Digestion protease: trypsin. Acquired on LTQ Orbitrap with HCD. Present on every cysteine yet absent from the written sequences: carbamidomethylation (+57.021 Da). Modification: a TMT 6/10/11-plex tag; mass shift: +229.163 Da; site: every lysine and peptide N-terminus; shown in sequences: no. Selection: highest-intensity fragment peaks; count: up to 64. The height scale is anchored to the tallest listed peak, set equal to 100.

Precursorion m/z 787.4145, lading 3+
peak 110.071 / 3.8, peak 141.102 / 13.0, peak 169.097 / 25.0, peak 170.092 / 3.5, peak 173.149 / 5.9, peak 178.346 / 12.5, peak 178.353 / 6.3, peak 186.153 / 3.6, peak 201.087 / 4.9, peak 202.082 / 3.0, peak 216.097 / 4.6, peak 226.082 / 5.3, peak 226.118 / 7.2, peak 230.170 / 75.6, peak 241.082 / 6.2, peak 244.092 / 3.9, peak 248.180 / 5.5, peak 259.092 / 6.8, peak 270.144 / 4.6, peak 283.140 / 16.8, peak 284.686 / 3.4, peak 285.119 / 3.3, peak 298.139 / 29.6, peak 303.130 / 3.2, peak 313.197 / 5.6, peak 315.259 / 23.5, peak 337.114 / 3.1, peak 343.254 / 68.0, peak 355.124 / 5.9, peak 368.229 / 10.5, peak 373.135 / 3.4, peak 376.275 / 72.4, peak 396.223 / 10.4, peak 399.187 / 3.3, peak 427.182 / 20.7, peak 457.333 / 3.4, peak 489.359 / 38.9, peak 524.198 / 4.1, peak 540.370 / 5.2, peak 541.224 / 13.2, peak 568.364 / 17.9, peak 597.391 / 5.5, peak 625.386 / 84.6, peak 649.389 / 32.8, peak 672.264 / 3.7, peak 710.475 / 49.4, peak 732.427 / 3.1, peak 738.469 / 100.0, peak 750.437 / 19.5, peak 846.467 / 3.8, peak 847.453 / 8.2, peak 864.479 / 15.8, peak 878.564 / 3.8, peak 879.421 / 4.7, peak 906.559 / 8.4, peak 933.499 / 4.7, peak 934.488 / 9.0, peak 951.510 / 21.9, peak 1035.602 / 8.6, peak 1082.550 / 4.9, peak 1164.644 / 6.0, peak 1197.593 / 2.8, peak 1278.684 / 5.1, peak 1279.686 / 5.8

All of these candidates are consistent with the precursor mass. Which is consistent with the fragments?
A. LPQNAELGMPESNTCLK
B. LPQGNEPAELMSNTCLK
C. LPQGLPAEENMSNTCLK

The answer is LPQGLPAEENMSNTCLK, option C.

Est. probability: 99%
Fragment matches: 376.275 y1, 489.359 y2, 649.389 y3, 750.437 y4, 864.479 y5, 951.510 y6, 1082.550 y7, 343.254 b1, 568.364 b3, 625.386 b4, 738.469 b5, 906.559 b7, 1035.602 b8, 1164.644 b9, 1278.684 b10, 732.427 y4-H2O, 846.467 y5-H2O, 847.453 y5-NH3, 933.499 y6-H2O, 934.488 y6-NH3, 315.259 a1, 540.370 a3, 597.391 a4, 710.475 a5, 878.564 a7, 141.102 int PA-CO, 169.097 int PA, 201.087 int AE, 202.082 int SN, 216.097 int NT, 226.082 int EN-H2O, 226.118 int PQ, 241.082 int EE-H2O, 244.092 int EN, 259.092 int EE, 283.140 int PQG, 285.119 int SNT-H2O, 298.139 int PAE, 303.130 int SNT, 355.124 int EEN-H2O, 373.135 int EEN, 396.223 int PQGL, 427.182 int PAEE, 541.224 int PAEEN, 672.264 int PAEENM, 230.170 intact tag, 1279.686 b10 13C